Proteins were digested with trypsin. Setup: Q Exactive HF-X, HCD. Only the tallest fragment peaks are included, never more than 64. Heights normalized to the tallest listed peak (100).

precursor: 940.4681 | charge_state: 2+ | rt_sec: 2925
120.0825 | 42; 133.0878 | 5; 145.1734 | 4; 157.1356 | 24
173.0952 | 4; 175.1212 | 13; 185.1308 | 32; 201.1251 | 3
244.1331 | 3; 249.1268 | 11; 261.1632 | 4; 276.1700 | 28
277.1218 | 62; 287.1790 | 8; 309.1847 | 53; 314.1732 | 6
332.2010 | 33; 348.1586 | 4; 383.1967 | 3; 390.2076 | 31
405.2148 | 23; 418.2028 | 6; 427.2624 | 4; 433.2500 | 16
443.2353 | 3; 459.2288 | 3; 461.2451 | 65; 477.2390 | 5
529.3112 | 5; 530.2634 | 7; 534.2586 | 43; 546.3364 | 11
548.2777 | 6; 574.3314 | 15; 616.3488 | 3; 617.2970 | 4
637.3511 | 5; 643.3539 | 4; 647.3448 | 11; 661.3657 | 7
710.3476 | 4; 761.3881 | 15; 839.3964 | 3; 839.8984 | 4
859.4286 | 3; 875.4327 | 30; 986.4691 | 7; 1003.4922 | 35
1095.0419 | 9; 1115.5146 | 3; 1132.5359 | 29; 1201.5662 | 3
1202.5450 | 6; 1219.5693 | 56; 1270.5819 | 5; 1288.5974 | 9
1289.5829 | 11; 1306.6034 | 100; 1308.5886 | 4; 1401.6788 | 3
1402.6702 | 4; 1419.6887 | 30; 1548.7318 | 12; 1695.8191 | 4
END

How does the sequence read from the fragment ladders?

From precursor m/z 940.4681 and charge 2+, the neutral mass comes to 1878.922 Da.

From the C-terminus, the y series, with water plus one proton (19.018) as its origin:
y1 175.1212: +156.1034 = R
y2 276.1700: +101.0488 = T
y3 405.2148: +129.0448 = E
y4 534.2586: +129.0438 = E
y5 647.3448: +113.0862 = L/I
y6 761.3881: +114.0433 = N
y7 875.4327: +114.0446 = N
y8 1003.4922: +128.0595 = Q
y9 1132.5359: +129.0437 = E
y10 1219.5693: +87.0334 = S
y11 1306.6034: +87.0341 = S
y12 1419.6887: +113.0853 = L/I
y13 1548.7318: +129.0431 = E
What remains between the final y ion and the whole peptide (MH+)? 331.20 = a gap (residues unknown)

Reading from the N-terminal end, the b series starts at a proton (1.007):
b2 185.1308: +184.1235 = a gap that could be A + L/I
b3 332.2010: +147.0702 = F
b4 461.2451: +129.0441 = E
b5 574.3314: +113.0863 = L/I
b6 661.3657: +87.0343 = S

Result: {184.1235}FELSSEQNNLEETR, incomplete where a mass is shown. L is written for L/I.

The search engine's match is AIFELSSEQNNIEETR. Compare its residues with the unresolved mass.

AI accounts for the 184.1235 gap (calc. 184.121).
Total: 1878.896 Da calculated, 1878.922 Da from the precursor.

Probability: 99%
Fragment matches: 175.1212 y1 +R, 276.1700 y2 +T, 405.2148 y3 +E, 534.2586 y4 +E, 647.3448 y5 +I, 761.3881 y6 +N, 875.4327 y7 +N, 1003.4922 y8 +Q, 1132.5359 y9 +E, 1219.5693 y10 +S, 1306.6034 y11 +S, 1419.6887 y12 +L, 710.3476 y12++, 1548.7318 y13 +E, 185.1308 b2 +AI, 332.2010 b3 +F, 461.2451 b4 +E, 574.3314 b5 +L, 661.3657 b6 +S, 986.4691 y8-NH3, 1115.5146 y9-NH3, 1201.5662 y10-H2O, 1202.5450 y10-NH3, 1288.5974 y11-H2O, 1289.5829 y11-NH3, 1401.6788 y12-H2O, 1402.6702 y12-NH3, 839.3964 y14-H2O++, 839.8984 y14-NH3++, 443.2353 b4-H2O, 643.3539 b6-H2O, 859.4286 b8-H2O, 157.1356 a2, 433.2500 a4, 546.3364 a5, 201.1251 int LS, 249.1268 int FE-CO, 261.1632 int IF, 277.1218 int FE, 390.2076 int IFE, 477.2390 int FELS, 120.0825 imm. F